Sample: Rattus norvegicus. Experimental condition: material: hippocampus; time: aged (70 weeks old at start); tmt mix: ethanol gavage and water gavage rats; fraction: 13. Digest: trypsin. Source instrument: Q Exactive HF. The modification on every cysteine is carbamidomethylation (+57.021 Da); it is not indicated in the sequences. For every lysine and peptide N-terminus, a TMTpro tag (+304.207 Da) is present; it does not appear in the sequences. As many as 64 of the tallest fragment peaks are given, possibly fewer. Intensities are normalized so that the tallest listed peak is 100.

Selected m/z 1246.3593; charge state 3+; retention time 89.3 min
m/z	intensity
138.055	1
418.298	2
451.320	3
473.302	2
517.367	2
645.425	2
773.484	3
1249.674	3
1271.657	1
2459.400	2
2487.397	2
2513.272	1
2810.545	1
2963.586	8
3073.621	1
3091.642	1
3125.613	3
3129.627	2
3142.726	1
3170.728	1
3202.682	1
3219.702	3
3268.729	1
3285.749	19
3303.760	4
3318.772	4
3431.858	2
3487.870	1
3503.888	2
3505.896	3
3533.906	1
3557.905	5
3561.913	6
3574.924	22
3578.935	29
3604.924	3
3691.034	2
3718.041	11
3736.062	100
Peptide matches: {"LVQQPQNASTFINRPALGILPPENFVDK, carrying a sodium ion in place of a proton (+21.982 Da) at an undetermined site": 0.40}
Peak assignments:
138.055	1	n/a
418.298	2	b1
451.320	3	y1
473.302	2	n/a
517.367	2	b2
645.425	2	b3
773.484	3	b4
1249.674	3	n/a
1271.657	1	y8
2459.400	2	n/a
2487.397	2	n/a
2513.272	1	n/a
2810.545	1	n/a
2963.586	8	n/a
3073.621	1	n/a
3091.642	1	n/a
3125.613	3	n/a
3129.627	2	n/a
3142.726	1	n/a
3170.728	1	n/a
3202.682	1	y26-18
3219.702	3	n/a
3268.729	1	b27-18
3285.749	19	n/a
3303.760	4	n/a
3318.772	4	n/a
3431.858	2	n/a
3487.870	1	n/a
3503.888	2	n/a
3505.896	3	n/a
3533.906	1	n/a
3557.905	5	n/a
3561.913	6	n/a
3574.924	22	n/a
3578.935	29	n/a
3604.924	3	n/a
3691.034	2	n/a
3718.041	11	n/a
3736.062	100	n/a